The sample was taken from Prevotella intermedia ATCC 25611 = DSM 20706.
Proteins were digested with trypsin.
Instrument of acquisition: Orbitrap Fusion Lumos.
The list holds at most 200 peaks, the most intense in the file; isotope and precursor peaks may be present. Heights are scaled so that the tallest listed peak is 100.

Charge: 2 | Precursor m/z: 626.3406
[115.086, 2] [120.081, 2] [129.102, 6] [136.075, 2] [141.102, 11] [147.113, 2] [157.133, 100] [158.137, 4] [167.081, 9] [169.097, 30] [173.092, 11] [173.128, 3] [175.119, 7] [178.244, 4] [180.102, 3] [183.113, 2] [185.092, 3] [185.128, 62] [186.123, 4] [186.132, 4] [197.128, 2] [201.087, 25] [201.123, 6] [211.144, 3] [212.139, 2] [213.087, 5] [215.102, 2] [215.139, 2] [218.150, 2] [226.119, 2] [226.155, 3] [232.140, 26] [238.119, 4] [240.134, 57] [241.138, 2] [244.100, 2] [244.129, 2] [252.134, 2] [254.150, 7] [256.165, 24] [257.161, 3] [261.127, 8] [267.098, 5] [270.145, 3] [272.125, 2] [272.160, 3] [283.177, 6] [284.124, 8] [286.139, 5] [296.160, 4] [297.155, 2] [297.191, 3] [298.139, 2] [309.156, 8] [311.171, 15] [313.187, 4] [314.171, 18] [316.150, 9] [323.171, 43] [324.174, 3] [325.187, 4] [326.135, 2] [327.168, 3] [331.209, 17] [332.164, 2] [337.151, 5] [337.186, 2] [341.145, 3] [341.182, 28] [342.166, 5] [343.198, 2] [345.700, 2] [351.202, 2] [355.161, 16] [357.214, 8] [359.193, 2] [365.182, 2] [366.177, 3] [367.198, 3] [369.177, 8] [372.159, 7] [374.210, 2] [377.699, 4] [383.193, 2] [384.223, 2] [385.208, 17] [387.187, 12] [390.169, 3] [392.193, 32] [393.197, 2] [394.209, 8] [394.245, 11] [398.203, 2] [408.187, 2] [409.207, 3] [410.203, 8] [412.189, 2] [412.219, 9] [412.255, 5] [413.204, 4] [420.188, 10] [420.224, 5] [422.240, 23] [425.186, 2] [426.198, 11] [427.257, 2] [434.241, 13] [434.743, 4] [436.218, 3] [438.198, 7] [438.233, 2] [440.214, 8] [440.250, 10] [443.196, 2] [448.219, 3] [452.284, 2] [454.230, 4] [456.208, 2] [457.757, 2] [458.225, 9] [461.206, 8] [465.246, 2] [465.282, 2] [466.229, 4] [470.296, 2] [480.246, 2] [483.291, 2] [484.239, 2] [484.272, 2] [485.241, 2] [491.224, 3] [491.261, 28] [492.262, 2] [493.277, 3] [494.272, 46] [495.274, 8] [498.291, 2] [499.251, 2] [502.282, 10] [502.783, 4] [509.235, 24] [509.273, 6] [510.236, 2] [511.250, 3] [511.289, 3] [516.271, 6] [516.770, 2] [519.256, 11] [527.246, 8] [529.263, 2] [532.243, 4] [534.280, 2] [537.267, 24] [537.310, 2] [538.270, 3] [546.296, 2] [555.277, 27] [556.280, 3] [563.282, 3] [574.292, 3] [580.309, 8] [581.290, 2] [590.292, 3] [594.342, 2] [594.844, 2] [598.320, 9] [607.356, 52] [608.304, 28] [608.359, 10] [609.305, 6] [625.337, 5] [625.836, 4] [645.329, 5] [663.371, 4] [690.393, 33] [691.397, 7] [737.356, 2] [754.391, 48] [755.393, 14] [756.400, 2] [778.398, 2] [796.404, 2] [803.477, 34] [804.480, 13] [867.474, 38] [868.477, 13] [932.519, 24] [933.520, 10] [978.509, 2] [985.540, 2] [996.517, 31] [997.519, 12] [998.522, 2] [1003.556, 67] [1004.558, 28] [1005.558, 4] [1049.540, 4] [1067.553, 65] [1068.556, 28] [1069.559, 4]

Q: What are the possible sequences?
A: AIAELM[+15.9949]IYVGR, high, 99%

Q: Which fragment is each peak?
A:
ion	m/z
y1	175.119
y2	232.140
y3	331.209
y4	494.272
y5	607.356
y6	754.391
y6²⁺	377.699
y7	867.474
y7²⁺	434.241
y8	996.517
y9	1067.553
y9²⁺	534.280
b2	185.128
b3	256.165
b4	385.208
b5	498.291
b6	645.329
y6-CH4SO	690.393
y6-CH4SO²⁺	345.700
y7-CH4SO	803.477
y8-CH4SO	932.519
y8-H2O	978.509
y9-CH4SO	1003.556
y9-H2O	1049.540
y9-CH4SO²⁺	502.282
b4-H2O	367.198
a2	157.133
a4	357.214
a5	470.296
p-CH4SO²⁺	594.342
int(IAE-H2O)	296.160
int(IAE)	314.171
int(ELM[+15.9949]-H2O)	372.159
int(LM[+15.9949]I)	374.210
int(ELM[+15.9949])	390.169
int(IAEL)	427.257
int(AELM[+15.9949])	461.206
immonium Y	136.075
a2 13C	158.137
b2 13C	186.132
y7²⁺ 13C	434.743
y4 13C	495.274
y9-CH4SO²⁺ 13C	502.783
p-CH4SO²⁺ 13C	594.844
y5 13C	608.359
y6-CH4SO 13C	691.397
y6 13C	755.393
y6 13C2	756.400
y7-CH4SO 13C	804.480
y7 13C	868.477
y8-CH4SO 13C	933.520
y8 13C	997.519
y8 13C2	998.522
y9-CH4SO 13C	1004.558
y9-CH4SO 13C2	1005.558
y9 13C	1068.556
y9 13C2	1069.559

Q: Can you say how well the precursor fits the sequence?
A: Theoretical m/z = 626.3419, thus error = -2.1 ppm.